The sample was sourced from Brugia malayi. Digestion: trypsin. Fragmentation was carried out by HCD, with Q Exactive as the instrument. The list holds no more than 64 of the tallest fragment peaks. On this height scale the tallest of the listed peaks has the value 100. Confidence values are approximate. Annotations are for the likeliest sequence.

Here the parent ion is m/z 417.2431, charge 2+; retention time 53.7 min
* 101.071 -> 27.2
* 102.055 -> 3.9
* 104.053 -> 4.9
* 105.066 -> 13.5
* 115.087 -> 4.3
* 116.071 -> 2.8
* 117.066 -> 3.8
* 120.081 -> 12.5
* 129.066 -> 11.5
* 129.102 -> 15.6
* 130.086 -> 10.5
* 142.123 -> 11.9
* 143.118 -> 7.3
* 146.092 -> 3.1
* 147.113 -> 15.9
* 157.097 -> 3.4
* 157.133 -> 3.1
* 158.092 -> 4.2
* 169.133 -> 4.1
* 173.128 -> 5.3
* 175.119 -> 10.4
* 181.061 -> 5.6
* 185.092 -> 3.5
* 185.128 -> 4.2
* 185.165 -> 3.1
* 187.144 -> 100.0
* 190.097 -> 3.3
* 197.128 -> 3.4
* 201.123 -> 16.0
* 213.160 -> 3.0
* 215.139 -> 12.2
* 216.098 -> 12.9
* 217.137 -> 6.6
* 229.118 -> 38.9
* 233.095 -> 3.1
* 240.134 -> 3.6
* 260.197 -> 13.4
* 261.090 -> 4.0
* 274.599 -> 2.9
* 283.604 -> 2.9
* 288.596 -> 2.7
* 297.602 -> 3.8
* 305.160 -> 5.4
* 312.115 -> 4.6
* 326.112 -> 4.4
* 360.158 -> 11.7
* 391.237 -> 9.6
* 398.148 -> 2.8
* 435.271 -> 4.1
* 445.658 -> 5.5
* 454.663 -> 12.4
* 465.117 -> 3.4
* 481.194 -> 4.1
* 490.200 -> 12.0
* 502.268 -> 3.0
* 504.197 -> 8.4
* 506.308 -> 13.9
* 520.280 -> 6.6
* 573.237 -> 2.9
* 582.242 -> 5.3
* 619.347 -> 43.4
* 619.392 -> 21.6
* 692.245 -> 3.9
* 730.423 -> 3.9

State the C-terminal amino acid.
K (lysine).

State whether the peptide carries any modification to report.
Negative.

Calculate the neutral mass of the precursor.
832.472 Da, which is the difference m/z − 1.00728 multiplied by 2.

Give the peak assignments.
a2 (187.144) | y5 (619.347) | y1 (147.113) | y1-18 (129.102) | y2 (260.197) | b2 (215.139) | internal VEM (360.158) | y1-17 (130.086) | y3 (391.237) | y4 (520.280) | immonium M (104.053) | immonium E (102.055) | b2-18 (197.128) | y4-18 (502.268)

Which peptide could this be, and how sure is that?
{"TIVEMLK": "very strong"}